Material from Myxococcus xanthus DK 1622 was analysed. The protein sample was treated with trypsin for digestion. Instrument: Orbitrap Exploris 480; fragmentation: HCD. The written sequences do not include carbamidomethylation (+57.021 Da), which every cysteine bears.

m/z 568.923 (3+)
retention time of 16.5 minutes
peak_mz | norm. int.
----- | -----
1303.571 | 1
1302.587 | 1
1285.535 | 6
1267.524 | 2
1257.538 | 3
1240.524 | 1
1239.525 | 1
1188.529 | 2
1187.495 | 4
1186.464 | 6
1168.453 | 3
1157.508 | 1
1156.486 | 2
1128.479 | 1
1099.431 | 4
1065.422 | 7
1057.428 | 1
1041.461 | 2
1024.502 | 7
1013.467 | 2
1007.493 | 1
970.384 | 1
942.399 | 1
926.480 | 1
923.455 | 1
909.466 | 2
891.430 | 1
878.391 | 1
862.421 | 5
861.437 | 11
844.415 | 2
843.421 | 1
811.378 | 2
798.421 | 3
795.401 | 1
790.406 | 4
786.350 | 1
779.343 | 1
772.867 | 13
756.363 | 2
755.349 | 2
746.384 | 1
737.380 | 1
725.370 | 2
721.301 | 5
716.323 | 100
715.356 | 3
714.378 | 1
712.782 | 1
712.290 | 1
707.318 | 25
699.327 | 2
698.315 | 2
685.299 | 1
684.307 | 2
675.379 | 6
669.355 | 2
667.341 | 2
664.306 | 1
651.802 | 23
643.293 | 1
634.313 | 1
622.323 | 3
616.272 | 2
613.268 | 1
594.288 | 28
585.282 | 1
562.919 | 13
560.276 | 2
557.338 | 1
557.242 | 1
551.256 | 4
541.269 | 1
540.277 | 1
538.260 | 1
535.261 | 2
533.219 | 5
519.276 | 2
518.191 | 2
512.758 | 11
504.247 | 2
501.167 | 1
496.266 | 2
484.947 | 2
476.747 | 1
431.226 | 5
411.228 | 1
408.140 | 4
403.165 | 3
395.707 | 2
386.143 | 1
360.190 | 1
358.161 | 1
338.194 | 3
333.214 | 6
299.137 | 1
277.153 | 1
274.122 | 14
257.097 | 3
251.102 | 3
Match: CIEDYYADRGESVK 0.99
Calculated mass: 1703.7461 Da; Share of listed intensity explained: 66%; Source protein: Glu/Leu/Phe/Val dehydrogenase family protein (MXAN_4327, Q1D4C2); Position in protein: 270-283; Residues the ladder does not order: G10-E11, S12-K14
Peak labels: 333.214 (y3) | 519.276 (y5) | 675.379 (y6) | 338.194 (y6++) | 790.406 (y7) | 395.707 (y7++) | 861.437 (y8) | 431.226 (y8++) | 1024.502 (y9) | 512.758 (y9++) | 594.288 (y10++) | 1302.587 (y11) | 651.802 (y11++) | 716.323 (y12++) | 772.867 (y13++) | 274.122 (b2) | 403.165 (b3) | 518.191 (b4) | 844.415 (y8-NH3) | 504.247 (y9-NH3++) | 585.282 (y10-H2O++) | 643.293 (y11-NH3++) | 707.318 (y12-H2O++) | 562.919 (parent-H2O+++) | 358.161 (int. IED) | 408.140 (int. EDY)